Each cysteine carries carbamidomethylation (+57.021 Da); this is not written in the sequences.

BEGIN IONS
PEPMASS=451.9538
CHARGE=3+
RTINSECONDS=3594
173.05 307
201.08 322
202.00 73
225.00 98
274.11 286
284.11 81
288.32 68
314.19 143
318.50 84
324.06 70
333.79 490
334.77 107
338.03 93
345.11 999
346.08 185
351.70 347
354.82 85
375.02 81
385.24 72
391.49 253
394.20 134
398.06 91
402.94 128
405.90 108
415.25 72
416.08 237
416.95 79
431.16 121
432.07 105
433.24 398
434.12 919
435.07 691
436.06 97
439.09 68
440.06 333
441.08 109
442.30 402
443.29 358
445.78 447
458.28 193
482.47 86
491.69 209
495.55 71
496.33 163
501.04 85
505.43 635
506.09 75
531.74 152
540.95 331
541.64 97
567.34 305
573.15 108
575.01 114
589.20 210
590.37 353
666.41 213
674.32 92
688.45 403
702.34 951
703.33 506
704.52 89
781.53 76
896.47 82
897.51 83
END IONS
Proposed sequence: KLLVLVDDLAVR
Estimated confidence: high
Molecular formula: C62H112N16O17
Calculated mass: 1352.8391 Da
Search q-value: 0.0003
Measured neutral mass: 1352.840 Da
Residues whose order the peaks leave open: K1-L5
Ion assignments:
m/z 345.11: y3
m/z 505.43: b9^2
m/z 333.79: b6^2
m/z 590.37: b11^2
m/z 540.95: b10^2
m/z 173.05: y3^2
m/z 567.34: b5
m/z 274.11: y2
m/z 391.49: b7^2
m/z 666.41: b6
m/z 458.28: y4
m/z 496.33: b9-H2O^2
m/z 531.74: b10-H2O^2
m/z 394.20: y7^2
m/z 573.15: y5
m/z 896.47: b8
m/z 284.11: b5^2
m/z 781.53: b7
m/z 385.24: y7-H2O^2

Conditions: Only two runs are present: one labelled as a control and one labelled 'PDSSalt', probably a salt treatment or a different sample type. Cleaved with trypsin. Ions fragmented via CID. The fragment scans are low resolution (about ±0.5 m/z).